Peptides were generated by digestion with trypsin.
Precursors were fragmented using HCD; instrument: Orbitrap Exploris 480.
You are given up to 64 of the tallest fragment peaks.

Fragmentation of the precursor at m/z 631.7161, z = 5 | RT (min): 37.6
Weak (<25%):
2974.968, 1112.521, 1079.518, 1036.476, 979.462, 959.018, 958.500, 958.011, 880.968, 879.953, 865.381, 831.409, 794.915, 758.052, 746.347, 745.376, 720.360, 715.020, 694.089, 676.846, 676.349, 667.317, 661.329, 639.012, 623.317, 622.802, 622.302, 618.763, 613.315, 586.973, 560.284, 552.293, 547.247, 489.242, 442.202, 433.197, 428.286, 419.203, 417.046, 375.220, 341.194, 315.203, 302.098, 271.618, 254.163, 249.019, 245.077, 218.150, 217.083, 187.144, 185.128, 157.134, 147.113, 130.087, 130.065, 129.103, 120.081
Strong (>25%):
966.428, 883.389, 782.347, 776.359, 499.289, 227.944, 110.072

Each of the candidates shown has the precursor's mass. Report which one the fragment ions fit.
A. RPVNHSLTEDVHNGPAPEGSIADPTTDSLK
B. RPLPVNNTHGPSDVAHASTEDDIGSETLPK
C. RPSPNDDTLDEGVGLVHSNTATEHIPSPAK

RPSPNDDTLDEGVGLVHSNTATEHIPSPAK, choice C.

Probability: 99%
Annotation:
| m/z | ion |
|---|---|
| 110.072 | Imm-H |
| 129.103 | y(1)-H2O |
| 130.087 | y(1)-NH3 |
| 147.113 | y(1) |
| 217.083 | DT internal |
| 218.150 | y(2) |
| 245.077 | DE internal |
| 254.163 | b(2) |
| 302.098 | DEG internal |
| 315.203 | y(3) |
| 341.194 | b(3) |
| 375.220 | y(7)++ |
| 433.197 | b(8)-H2O++ |
| 442.202 | b(8)++ |
| 499.289 | y(5) |
| 547.247 | b(10)-H2O++ |
| 552.293 | b(5) |
| 586.973 | y(17)+++ |
| 639.012 | y(19)+++ |
| 667.317 | b(6) |
| 676.846 | y(13)++ |
| 720.360 | y(21)+++ |
| 745.376 | y(14)++ |
| 758.052 | y(22)+++ |
| 782.347 | b(7) |
| 794.915 | y(15)++ |
| 865.381 | b(8)-H2O |
| 879.953 | y(17)++ |
| 883.389 | b(8) |
| 958.011 | y(19)++ |
| 979.462 | b(9)-NH3 |
| 1079.518 | b(21)-H2O++ |